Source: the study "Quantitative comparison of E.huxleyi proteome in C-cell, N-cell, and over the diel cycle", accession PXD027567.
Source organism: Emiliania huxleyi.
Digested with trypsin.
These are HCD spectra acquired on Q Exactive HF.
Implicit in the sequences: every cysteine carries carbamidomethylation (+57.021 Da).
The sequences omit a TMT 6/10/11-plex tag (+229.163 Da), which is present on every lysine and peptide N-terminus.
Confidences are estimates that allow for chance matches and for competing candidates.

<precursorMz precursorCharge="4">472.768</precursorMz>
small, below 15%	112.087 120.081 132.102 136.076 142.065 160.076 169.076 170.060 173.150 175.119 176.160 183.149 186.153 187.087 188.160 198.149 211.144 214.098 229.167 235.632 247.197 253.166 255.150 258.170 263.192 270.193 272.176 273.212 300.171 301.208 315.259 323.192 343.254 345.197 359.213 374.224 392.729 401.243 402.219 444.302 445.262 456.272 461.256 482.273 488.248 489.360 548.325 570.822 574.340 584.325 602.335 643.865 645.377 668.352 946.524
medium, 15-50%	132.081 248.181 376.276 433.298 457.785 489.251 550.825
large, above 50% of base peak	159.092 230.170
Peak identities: 376.276 is y1, 433.298 is y2, 548.325 is y3, 645.377 is y4, 323.192 is y4++, 401.243 is y5++, 457.785 is y6++, 550.825 is y7++, 643.865 is y8++, 345.197 is b1, 402.219 is b2, 489.251 is b3, 602.335 is b4, 392.729 is y5-NH3++, 584.325 is b4-H2O, 374.224 is a2, 461.256 is a3, 574.340 is a4, 270.193 is internal LR, 272.176 is internal LW-CO, 300.171 is internal LW, 456.272 is internal WLR, 482.273 is internal LRPD, 112.087 is R-NH3 immonium, 159.092 is W immonium, 230.170 is tag ion
Best match: DGSLWWLRPDGK (near certain)
Molecular formula: C82[13C]8H136N20[15N]2O22
Share of listed intensity explained: 67%
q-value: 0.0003
Measured neutral mass: 1887.043 Da
Residues the ladder does not order: none